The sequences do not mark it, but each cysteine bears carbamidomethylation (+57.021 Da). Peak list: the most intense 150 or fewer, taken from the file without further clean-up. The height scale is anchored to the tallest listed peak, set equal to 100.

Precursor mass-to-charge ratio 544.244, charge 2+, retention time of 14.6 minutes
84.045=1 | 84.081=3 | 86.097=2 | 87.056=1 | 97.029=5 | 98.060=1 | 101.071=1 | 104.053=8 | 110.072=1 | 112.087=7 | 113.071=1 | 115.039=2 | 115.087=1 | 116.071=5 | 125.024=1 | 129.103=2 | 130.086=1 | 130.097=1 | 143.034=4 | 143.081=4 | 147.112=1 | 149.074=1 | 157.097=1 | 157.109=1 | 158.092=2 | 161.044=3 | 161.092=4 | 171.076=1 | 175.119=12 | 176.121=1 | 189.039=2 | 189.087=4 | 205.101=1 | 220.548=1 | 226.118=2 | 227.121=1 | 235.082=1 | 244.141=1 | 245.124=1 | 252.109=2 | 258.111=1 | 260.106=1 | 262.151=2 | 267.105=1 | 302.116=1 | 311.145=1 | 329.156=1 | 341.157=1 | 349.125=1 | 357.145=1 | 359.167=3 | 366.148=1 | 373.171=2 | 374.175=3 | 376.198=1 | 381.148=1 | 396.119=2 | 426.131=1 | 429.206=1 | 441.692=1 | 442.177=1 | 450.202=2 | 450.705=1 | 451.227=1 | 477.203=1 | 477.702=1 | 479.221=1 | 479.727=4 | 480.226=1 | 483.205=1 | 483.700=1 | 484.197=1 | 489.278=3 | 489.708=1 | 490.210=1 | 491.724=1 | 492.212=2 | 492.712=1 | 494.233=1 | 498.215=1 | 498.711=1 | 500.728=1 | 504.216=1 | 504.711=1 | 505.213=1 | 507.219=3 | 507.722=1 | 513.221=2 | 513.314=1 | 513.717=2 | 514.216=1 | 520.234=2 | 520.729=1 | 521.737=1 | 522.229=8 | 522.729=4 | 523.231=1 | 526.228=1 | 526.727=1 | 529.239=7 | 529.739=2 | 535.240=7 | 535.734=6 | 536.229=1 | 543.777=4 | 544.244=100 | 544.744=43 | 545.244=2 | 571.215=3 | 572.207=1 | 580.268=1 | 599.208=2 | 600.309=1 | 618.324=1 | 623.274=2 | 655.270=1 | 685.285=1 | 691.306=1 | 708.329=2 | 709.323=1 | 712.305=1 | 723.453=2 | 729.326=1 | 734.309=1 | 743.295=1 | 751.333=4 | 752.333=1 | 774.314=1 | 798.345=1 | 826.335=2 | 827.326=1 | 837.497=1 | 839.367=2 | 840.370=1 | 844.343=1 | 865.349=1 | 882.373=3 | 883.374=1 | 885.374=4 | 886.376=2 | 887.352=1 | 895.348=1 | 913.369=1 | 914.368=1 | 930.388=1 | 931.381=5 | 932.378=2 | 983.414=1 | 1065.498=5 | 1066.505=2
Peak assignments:
544.244 precursor++
544.744 precursor++ isotope
175.119 y1
104.053 M immonium
112.087 R-NH3 immonium
535.240 precursor-H2O++
535.734 precursor-NH3++
885.374 a8
161.092 a2
751.333 y6-NH3
189.087 b2
882.373 y7-NH3
359.167 y3-NH3
507.219 internal-QE(na)LN
489.278 y4
571.215 a5
158.092 y1-NH3
545.244 precursor++ 2nd isotope
826.335 b7
623.274 y5-NH3
450.202 y7++
86.097 L/I immonium
262.151 y2
492.212 y8-NH3++
886.376 a8 isotope
599.208 b5
913.369 b8
101.071 Q immonium
883.374 y7-NH3 isotope
302.116 b3-H2O
500.728 y8++
171.076 b2-H2O
245.124 y2-NH3
752.333 y6-NH3 isotope
84.045 Q-NH3 immonium
491.724 y8-H2O++
492.712 y8-NH3++ isotope
798.345 a7
914.368 b8 isotope
376.198 y3
450.705 y7++ isotope
244.141 y2-H2O
441.692 y7-NH3++
983.414 y8-NH3
157.109 y1-H2O
87.056 N immonium
176.121 y1 isotope
Rank 1: STMQELNSR + a sodium ion in place of a proton (+21.982 Da) (site open)
Certainty: 90%
Runners-up: none
Protein's organism: Homo sapiens

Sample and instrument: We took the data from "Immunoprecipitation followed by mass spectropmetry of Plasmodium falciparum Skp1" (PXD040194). Species sampled: Plasmodium falciparum 3D7. The proteins had been digested by trypsin. The instrument in this experiment was Q Exactive HF; ions were fragmented by HCD.